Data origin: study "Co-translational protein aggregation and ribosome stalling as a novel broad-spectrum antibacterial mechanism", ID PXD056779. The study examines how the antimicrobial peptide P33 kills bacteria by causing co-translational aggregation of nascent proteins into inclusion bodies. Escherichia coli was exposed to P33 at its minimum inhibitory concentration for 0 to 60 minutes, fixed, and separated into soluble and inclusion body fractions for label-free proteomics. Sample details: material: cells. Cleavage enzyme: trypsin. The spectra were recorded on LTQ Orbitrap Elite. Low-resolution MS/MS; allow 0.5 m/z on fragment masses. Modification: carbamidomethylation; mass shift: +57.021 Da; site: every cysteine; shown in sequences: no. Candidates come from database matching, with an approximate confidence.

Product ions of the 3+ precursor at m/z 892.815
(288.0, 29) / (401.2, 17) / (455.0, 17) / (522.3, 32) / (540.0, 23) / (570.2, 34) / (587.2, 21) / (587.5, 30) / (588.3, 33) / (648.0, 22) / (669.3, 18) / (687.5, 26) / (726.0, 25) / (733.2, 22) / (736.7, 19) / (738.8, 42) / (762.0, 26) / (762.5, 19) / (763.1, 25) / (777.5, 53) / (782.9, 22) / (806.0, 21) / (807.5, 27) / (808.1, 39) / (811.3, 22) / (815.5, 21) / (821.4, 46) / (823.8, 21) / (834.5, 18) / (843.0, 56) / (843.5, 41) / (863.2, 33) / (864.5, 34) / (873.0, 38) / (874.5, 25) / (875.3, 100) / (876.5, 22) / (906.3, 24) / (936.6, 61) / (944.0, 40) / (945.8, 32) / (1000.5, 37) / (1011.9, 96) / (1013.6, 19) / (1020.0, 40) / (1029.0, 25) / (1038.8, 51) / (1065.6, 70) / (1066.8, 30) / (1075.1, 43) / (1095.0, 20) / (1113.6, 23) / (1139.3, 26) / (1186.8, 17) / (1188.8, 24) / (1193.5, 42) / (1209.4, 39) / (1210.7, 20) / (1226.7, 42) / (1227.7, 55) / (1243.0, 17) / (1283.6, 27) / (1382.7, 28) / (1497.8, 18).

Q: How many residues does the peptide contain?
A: Its length is 24 residues.

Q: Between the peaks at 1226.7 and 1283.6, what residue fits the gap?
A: Measured gap 56.9 versus residue mass 57.0: a match to glycine (G).

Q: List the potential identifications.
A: VTIMLEELLALGVTGAEYDAWLIR [almost certain]

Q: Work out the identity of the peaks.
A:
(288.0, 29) ? / (401.2, 17) y3+ / (455.0, 17) ? / (522.3, 32) ? / (540.0, 23) ? / (570.2, 34) ? / (587.2, 21) ? / (587.5, 30) y4+ / (588.3, 33) ? / (648.0, 22) y11++ / (669.3, 18) b6-H2O+ / (687.5, 26) b6+ / (726.0, 25) y13++ / (733.2, 22) ? / (736.7, 19) ? / (738.8, 42) ? / (762.0, 26) b15-H2O++ / (762.5, 19) ? / (763.1, 25) ? / (777.5, 53) ? / (782.9, 22) y14++ / (806.0, 21) ? / (807.5, 27) ? / (808.1, 39) ? / (811.3, 22) ? / (815.5, 21) ? / (821.4, 46) ? / (823.8, 21) ? / (834.5, 18) ? / (843.0, 56) ? / (843.5, 41) ? / (863.2, 33) ? / (864.5, 34) ? / (873.0, 38) ? / (874.5, 25) y16++ / (875.3, 100) ? / (876.5, 22) ? / (906.3, 24) ? / (936.6, 61) y7+ / (944.0, 40) ? / (945.8, 32) ? / (1000.5, 37) ? / (1011.9, 96) ? / (1013.6, 19) ? / (1020.0, 40) ? / (1029.0, 25) ? / (1038.8, 51) ? / (1065.6, 70) y8+ / (1066.8, 30) y8+ isotope / (1075.1, 43) ? / (1095.0, 20) ? / (1113.6, 23) b10+ / (1139.3, 26) ? / (1186.8, 17) ? / (1188.8, 24) ? / (1193.5, 42) y10+ / (1209.4, 39) ? / (1210.7, 20) ? / (1226.7, 42) b11+ / (1227.7, 55) ? / (1243.0, 17) b23-H2O++ / (1283.6, 27) b12+ / (1382.7, 28) b13+ / (1497.8, 18) ?.

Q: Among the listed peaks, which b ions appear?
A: b6, b10, b11, b12 and b13.